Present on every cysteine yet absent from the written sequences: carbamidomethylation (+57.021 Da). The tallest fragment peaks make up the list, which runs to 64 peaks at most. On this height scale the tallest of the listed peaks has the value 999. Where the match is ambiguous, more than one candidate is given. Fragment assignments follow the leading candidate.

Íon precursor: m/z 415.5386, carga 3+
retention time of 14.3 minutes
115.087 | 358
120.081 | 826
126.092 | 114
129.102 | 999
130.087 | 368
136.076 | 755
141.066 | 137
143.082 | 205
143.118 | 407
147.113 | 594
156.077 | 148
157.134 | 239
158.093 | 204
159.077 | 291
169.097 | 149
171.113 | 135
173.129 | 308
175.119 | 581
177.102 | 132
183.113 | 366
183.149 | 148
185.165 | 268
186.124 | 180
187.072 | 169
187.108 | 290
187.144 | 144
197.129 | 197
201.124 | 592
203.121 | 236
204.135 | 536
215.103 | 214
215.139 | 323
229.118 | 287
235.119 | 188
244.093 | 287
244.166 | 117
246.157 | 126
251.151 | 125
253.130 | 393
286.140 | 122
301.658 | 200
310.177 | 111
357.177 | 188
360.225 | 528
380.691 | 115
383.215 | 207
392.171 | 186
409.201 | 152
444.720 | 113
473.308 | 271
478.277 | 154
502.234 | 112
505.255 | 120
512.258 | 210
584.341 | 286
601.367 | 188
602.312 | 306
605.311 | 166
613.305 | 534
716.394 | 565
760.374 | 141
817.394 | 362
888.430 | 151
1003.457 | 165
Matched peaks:
175.119,y1
246.157,y2
383.215,y3
512.258,y4
613.305,y5
760.374,y6
380.691,y6++
817.394,y7
409.201,y7++
888.430,y8
444.720,y8++
1003.457,y9
502.234,y9++
143.082,b2
357.177,b4
158.093,y1-NH3
115.087,a2
244.093,int. DAG
286.140,int. AVD
120.081,imm F
Leading candidate: AAVDAGFTEHAR, probability 99%
Mods: none
Calculated monoisotopic mass: 1243.5945 Da
Explained intensity: 29%
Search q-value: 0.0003
Residues whose order the peaks leave open: none

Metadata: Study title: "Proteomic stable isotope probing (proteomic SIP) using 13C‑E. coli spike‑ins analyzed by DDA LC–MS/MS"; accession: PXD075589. Digestion: trypsin. For these measurements the instrument was Orbitrap Fusion and fragmentation was done by HCD.